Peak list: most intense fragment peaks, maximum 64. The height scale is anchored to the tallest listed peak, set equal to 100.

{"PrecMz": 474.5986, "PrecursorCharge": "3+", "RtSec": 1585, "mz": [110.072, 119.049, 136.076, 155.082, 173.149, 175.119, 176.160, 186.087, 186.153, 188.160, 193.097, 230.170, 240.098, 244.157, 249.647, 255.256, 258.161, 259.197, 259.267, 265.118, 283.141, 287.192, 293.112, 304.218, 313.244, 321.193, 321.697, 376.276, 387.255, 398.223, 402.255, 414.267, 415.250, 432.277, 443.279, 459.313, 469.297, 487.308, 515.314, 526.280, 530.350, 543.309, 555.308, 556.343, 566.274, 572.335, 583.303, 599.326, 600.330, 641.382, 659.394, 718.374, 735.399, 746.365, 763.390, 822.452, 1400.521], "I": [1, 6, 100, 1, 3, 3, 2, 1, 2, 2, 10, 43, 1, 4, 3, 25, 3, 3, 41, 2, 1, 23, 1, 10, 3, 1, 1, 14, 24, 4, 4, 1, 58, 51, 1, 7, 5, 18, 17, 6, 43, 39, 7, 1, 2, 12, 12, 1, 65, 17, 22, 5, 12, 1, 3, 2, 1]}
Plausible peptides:
1. [TMT6plex]-GQQGYEAT[Dehydrated]K[TMT6plex] 90%
Chemical formula: C57[13C]8H102N14[15N]2O19 | Mass error: +1.6 ppm | Backbone bonds with an ion: 8 of 8 | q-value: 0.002 | Source protein: Seed biotin-containing protein SBP65 (KIW84_057599, A0A9D4X1H4) | Taxon: Pisum sativum | Residues whose order the peaks leave open: none
Explained peaks: 376.276 -> y1 +K[TMT6plex], 459.313 -> y2 +T[Dehydrated], 530.350 -> y3 +A, 659.394 -> y4 +E, 822.452 -> y5 +Y, 287.192 -> b1 +[TMT6plex]-G, 415.250 -> b2 +Q, 543.309 -> b3 +Q, 600.330 -> b4 +G, 763.390 -> b5 +Y, 641.382 -> y4-H2O, 321.193 -> y4-H2O^2+, 398.223 -> b2-NH3, 526.280 -> b3-NH3, 583.303 -> b4-NH3, 746.365 -> b5-NH3, 259.197 -> a1, 387.255 -> a2, 515.314 -> a3, 572.335 -> a4, 735.399 -> a5, 155.082 -> int(AT[Dehydrated]), 186.087 -> int(QG), 265.118 -> int(YE-CO), 293.112 -> int(YE), 136.076 -> immonium Y, 230.170 -> cleaved tag

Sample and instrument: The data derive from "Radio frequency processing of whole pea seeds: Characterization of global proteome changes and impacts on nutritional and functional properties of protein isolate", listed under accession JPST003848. The material is from Lathyrus oleraceus subsp. oleraceus. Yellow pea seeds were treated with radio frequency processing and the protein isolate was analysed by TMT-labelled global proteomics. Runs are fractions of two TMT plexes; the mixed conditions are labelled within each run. The sample: material: seed protein isolate. Enzyme used for proteolysis: trypsin. Tandem mass spectra were obtained on Q Exactive.